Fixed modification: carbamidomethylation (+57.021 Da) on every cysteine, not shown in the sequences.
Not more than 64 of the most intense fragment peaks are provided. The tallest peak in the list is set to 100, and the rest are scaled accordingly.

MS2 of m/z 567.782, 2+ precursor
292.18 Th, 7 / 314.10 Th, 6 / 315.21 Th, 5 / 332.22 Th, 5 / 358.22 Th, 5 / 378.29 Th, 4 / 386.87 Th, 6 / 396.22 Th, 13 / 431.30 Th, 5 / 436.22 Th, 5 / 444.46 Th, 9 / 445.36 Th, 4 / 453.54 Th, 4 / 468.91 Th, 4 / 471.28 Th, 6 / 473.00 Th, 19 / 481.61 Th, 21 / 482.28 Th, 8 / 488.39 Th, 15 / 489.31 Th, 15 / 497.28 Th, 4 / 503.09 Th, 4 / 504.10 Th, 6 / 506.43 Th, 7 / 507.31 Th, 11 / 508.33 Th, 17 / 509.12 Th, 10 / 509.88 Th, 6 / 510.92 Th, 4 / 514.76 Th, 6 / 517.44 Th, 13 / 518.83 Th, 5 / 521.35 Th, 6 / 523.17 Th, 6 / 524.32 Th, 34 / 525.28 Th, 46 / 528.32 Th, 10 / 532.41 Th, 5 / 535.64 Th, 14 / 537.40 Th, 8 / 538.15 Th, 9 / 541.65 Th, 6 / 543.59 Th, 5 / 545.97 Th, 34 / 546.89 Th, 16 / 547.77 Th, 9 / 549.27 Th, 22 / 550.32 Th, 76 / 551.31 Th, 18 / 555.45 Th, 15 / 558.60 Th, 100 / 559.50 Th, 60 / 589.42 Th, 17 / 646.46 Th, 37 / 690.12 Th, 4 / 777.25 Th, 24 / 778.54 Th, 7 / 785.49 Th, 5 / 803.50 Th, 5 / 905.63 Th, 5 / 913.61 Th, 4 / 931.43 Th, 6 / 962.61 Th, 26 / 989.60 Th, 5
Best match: TAGQMGTGVQGK - secure
Modified residues: none
Calculated mass: 1133.5499 Da
Intensity explained: 35%
Bond coverage: 10 of 11
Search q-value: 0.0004
Protein match: Flagellar hook-associated protein 1 (flgK, P39810)
Residues: 60-71
Species: Bacillus subtilis
Measured neutral mass: 1133.549 Da
Ions assigned: 332.22 is y3 +QGK | 431.30 is y4 +V | 488.39 is y5 +G | 589.42 is y6 +T | 646.46 is y7 +G | 905.63 is y9 +QM | 962.61 is y10 +G | 517.44 is y11^2 +A | 358.22 is b4 | 489.31 is b5 +M | 803.50 is b9 | 931.43 is b10 +Q | 444.46 is y9-H2O^2 | 473.00 is y10-H2O^2 | 508.33 is y11-H2O^2 | 528.32 is b6-H2O | 785.49 is b9-H2O | 558.60 is p-H2O^2

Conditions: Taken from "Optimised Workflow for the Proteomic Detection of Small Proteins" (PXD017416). Organism(s): Bacillus subtilis subsp. subtilis str. 168. Experimental condition: strain: 168 trp+; material: cells; extract: Lys-C digest; method: LTQ Orbitrap Elite, CID. The method of fragmentation was CID. Expect fragment mass errors of up to 0.5 m/z.